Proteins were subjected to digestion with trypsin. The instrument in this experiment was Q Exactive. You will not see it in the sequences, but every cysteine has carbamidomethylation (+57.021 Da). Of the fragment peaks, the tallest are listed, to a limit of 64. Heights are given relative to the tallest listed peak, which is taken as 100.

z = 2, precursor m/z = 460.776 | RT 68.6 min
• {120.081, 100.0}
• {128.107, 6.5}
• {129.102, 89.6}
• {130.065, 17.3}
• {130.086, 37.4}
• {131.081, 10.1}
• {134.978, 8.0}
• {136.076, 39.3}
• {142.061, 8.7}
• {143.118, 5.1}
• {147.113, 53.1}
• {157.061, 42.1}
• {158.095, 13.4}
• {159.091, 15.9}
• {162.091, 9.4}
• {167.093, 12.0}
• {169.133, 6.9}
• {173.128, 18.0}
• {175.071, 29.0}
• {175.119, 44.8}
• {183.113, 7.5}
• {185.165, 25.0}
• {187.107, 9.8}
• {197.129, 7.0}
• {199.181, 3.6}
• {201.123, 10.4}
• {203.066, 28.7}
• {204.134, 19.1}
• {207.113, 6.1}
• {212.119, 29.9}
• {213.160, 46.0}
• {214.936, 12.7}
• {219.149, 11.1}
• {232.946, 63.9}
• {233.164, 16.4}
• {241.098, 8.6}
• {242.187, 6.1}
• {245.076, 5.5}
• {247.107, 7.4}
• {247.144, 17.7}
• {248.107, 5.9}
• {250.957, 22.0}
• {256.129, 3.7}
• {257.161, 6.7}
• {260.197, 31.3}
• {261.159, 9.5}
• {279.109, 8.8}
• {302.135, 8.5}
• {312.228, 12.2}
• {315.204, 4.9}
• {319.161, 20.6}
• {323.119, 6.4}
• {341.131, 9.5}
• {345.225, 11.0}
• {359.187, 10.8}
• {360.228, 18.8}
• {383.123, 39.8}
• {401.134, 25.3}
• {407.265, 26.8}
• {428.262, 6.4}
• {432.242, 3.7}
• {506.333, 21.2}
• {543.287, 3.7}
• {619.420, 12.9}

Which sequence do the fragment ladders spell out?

A neutral mass of 919.537 Da follows from the precursor at m/z 460.776 with charge 2+.

Take water plus a proton (19.018) as the start and read the y series from the C-terminus:
y1 147.113: +128.095 = K
y2 260.197: +113.084 = L/I
y3 407.265: +147.068 = F
y4 506.333: +99.068 = V
y5 619.420: +113.087 = L/I
End of the y ladder to MH+: 301.12 = a gap that may be D + W (this step gives no order)

b-ion ladder, read starting at the N-terminus, from a single proton (1.007):
b2 203.066: +202.059 = a gap that may be A + M, or D + S (this step gives no order)
b3 302.135: +99.069 = V

Reading, N- to C-terminus: [202.059 Da]VLVFLK (unresolved stretches are given as masses). Leu and Ile weigh the same, so both are written L.

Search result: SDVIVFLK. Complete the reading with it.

SD accounts for the 202.059 gap (calc. 202.059).
The peptide's calculated mass is 919.538 Da.

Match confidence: high
Ion assignments:
- y1, 147.113
- y2, 260.197
- y3, 407.265
- y4, 506.333
- y5, 619.420
- b2, 203.066
- b3, 302.135
- y1-18, 129.102
- y1-17, 130.086
- y2-18, 242.187
- a2, 175.071
- internal VIV, 312.228
- internal IVF, 360.228
- Imm-F, 120.081